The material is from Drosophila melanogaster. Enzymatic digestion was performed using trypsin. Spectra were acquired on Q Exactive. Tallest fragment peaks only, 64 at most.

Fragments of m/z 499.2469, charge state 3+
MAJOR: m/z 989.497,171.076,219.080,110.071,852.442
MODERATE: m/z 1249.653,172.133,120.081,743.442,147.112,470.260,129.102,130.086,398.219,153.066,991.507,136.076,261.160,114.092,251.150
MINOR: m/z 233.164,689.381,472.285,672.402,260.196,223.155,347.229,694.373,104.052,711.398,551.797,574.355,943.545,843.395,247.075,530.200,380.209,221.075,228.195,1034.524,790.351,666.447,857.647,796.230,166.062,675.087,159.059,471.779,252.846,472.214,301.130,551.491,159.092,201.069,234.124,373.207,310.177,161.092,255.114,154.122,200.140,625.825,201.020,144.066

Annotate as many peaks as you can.
147.112 [y1 +K], 260.196 [y2 +L], 347.229 [y3 +S], 574.355 [y5 +NI], 689.381 [y6 +D], 852.442 [y7 +Y], 989.497 [y8 +H], 551.797 [y9 2+ +L], 1249.653 [y10 +F], 247.075 [b2 +DM], 129.102 [y1-H2O], 130.086 [y1-NH3], 219.080 [a2], 223.155 [int LH-CO], 233.164 [int FL-CO], 251.150 [int LH], 261.160 [int FL], 301.130 [int HY], 398.219 [int FLH], 530.200 [int HYDN], 104.052 [immonium M], 110.071 [immonium H], 120.081 [immonium F], 136.076 [immonium Y]

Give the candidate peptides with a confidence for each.
DMFLHYDNISLK (confident, 99%)

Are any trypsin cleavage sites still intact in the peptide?
Missed sites: 0.

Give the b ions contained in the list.
b2.

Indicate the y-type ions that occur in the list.
y1, y2, y3, y5, y6, y7, y8, y9 and y10.

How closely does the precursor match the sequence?
Since the calculated m/z is 499.2465, the error works out to +0.8 ppm.